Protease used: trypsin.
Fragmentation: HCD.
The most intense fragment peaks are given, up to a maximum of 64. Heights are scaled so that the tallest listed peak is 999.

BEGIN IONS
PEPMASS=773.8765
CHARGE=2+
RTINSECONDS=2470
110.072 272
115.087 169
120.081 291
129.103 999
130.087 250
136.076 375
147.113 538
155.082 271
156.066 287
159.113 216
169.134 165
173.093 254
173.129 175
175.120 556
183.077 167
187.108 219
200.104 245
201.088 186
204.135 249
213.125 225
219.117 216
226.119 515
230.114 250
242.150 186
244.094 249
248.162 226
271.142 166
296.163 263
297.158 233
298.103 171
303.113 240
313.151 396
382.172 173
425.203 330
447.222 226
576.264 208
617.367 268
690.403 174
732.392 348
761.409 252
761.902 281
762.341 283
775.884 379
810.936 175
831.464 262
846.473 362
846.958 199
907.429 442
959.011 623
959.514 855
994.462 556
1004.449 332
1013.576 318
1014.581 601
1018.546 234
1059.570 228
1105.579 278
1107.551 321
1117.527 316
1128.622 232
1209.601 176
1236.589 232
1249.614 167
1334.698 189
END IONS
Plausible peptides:
1. GSVSVLNQWENEGK	near certain, 99%
Modifications: none
Elemental formula: C66H103N19O24
Calculated mass: 1545.7423 Da
Mass error: -2.5 ppm
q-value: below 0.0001
Marked peaks:
129.103 y(1)-H2O
147.113 y(1)
226.119 b(3)-H2O
313.151 b(4)-H2O
1004.449 y(8)
1117.527 y(9)
762.341 y(6)
130.087 y(1)-NH3
204.135 y(2)
447.222 y(4)
187.108 y(2)-NH3
576.264 y(5)